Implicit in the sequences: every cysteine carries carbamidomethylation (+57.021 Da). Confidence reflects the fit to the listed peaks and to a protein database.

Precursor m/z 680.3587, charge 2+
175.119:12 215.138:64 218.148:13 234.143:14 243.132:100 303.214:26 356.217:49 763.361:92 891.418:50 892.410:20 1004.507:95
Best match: ELLLQSEEDRK
Confidence in the match: 99%
Modifications: none
Precursor mass error: -1.0 ppm
Backbone bonds with an ion: 5 of 10
Fragment ions: 243.132 = b2, 1004.507 = y8, 763.361 = y6, 215.138 = a2, 891.418 = y7, 356.217 = b3, 303.214 = y2

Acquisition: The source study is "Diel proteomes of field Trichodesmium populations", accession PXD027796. The sample: organism: Trichodesmium; material: colonies of mixed morphology; setting: open ocean surface, subtropical Atlantic; extract: SDS protein extract, tryptic digest. The protease used was trypsin. Data were collected on Q Exactive HF.